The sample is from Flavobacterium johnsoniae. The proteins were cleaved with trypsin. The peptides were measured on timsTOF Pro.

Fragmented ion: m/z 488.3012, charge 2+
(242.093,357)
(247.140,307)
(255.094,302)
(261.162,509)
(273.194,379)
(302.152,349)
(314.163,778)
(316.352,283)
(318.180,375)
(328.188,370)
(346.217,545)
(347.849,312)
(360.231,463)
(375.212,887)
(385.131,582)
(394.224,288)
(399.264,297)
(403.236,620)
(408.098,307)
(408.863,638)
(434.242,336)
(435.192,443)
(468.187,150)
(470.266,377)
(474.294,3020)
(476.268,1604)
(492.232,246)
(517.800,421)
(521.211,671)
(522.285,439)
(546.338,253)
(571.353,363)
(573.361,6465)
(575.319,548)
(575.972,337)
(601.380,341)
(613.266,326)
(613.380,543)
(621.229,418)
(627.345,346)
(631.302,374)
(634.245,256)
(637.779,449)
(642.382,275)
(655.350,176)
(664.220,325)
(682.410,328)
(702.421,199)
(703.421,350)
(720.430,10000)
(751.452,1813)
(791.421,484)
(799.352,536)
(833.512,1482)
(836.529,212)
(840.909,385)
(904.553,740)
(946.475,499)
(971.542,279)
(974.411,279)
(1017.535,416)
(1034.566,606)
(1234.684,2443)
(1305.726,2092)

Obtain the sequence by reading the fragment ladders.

Taking the precursor at m/z 488.3012 with its charge of 2+, we get a neutral mass of 974.588 Da.

y ladder from the C-terminus, baseline water + proton = 19.018:
y ion 474.294: +455.276 = a gap that this step does not resolve
y ion 573.361: +99.067 = V
y ion 720.430: +147.069 = F
y ion 833.512: +113.082 = L/I
y ion 904.553: +71.041 = A
MH+ - last y ion: 71.04 = A

We read the b series from the N-terminus, starting from a proton (1.007):
b ion 403.236: +402.229 = a gap that this step does not resolve
b ion 601.380: +198.144 = tentatively V + V
From the last b ion to the whole peptide (MH+, less water): 356.20 = a gap that this step does not resolve

b 601.380 plus y 474.294 differs from the neutral mass plus two protons by 99.07 = V

These singly charged ions give only part of the sequence: AALFVV<356.20>. Leu and Ile weigh the same, so both are written L.

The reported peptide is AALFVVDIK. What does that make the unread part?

The gap of 356.20 is DIK, calculated 356.206.
Its calculated mass is 974.580 Da, and the precursor gives 974.588.

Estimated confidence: firm, 99%
Fragment assignments: 261.162 is int(LF), 328.188 is int(VDI), 360.231 is int(LFV), 403.236 is b4, 474.294 is y4, 573.361 is y5, 601.380 is b6, 702.421 is y6-H2O, 720.430 is y6, 833.512 is y7, 904.553 is y8